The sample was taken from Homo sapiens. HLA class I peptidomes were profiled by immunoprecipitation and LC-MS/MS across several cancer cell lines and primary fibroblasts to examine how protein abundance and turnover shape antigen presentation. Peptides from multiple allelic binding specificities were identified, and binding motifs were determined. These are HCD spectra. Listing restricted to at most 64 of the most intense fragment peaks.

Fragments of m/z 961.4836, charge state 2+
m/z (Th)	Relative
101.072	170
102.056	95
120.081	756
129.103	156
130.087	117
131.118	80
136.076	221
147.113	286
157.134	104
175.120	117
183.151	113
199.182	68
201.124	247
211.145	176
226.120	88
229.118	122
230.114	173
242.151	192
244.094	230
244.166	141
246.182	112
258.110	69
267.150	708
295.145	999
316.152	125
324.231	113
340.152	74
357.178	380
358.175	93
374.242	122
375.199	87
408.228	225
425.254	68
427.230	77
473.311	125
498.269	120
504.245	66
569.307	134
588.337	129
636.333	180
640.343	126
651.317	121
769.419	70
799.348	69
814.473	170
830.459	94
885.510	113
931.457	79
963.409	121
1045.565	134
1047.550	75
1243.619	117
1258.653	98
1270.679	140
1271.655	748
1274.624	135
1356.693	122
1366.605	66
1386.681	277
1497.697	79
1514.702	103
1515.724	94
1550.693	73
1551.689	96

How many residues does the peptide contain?
It contains 16 residues.

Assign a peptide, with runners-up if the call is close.
#1 FFLQDPQ[Deamidated]SQELDVQVK, probability 95%
#2 FFLQDPQSQ[Deamidated]ELDVQVK, probability 5%

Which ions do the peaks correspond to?
* 147.113 = y1
* 246.182 = y2
* 374.242 = y3
* 473.311 = y4
* 588.337 = y5
* 830.459 = y7
* 1045.565 = y9
* 1271.655 = y11
* 636.333 = y11++
* 1386.681 = y12
* 295.145 = b2
* 408.228 = b3
* 651.317 = b5
* 129.103 = y1-H2O
* 130.087 = y1-NH3
* 267.150 = a2
* 201.124 = int. LD-CO
* 229.118 = int. LD
* 230.114 = int. QE-CO
* 242.151 = int. LQ
* 244.094 = int. QD
* 258.110 = int. QE
* 357.178 = int. LQD
* 504.245 = int. FLQD
* 101.072 = immonium Q
* 102.056 = immonium E
* 120.081 = immonium F

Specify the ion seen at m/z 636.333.
The peak at m/z 636.333 is assigned to y11++, which represents the last 11 residues (PQSQELDVQVK), charge 2+.

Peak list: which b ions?
b2, b3 and b5.